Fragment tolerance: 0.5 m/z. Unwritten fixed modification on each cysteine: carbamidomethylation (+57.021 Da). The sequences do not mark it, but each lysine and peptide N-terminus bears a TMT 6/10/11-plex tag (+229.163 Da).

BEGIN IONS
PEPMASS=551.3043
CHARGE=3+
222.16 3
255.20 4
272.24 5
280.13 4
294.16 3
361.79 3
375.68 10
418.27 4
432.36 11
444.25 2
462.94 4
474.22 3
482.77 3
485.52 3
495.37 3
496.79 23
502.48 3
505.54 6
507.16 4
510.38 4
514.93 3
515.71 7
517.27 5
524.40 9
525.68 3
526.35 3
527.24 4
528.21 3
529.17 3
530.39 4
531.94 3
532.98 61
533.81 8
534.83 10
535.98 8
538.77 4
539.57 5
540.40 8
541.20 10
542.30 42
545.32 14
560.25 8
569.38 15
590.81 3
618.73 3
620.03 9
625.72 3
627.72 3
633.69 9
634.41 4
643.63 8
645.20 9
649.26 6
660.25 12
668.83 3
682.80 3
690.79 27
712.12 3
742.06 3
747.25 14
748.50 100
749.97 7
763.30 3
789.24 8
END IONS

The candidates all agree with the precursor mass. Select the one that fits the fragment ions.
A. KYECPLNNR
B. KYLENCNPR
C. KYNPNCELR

B, sequence KYLENCNPR. The counts of b and y ions that match are 5 for A, 10 for B and 7 for C.

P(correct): 0.98
Matched peaks:
ion	m/z
y(2)	272.24
y(5)	660.25
y(6)	789.24
y(8)^2	532.98
b(2)^2	375.68
b(3)^2	432.36
b(4)^2	496.79
b(6)^2	633.69
b(7)^2	690.79
y(8)-H2O^2	524.40